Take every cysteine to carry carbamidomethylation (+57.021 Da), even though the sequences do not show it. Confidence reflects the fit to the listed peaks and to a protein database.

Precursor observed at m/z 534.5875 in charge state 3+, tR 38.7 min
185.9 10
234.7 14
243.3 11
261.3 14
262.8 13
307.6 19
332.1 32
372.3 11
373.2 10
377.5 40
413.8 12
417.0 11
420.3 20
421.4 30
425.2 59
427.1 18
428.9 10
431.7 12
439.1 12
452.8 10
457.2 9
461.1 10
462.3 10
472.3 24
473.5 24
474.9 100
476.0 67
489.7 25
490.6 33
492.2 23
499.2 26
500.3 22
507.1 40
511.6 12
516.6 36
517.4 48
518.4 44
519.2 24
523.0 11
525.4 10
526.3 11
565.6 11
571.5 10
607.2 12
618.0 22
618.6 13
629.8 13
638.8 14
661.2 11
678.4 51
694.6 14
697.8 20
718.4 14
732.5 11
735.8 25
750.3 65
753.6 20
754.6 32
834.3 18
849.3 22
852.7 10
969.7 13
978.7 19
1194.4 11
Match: VFYPGDAVYEAENK - secure, 98%
PTMs: none; Chemical formula: C74H104N16O24; Intensity explained: 22%; Bonds covered: 5 of 13; Observed mass: 1600.741 Da
Peak annotations: 425.2 b8^2+, 427.1 y7^2+, 461.1 y4, 507.1 b4 or b9^2+, 571.5 b10^2+, 607.2 b11^2+, 661.2 b6-H2O, 678.4 y12^2+, 750.3 b7, 849.3 b8, 1194.4 b11-H2O

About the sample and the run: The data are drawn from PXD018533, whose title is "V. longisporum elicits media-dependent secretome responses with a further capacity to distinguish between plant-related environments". Sample from Verticillium longisporum. Sample details: strain: Vl43; material: culture supernatant (exoproteome); medium: simulated xylem medium; time: 4 days in test medium after 4 days pre-culture. Digest: trypsin. Instrument: LTQ Orbitrap Velos (fragmentation by CID). Fragment tolerance: 0.5 m/z.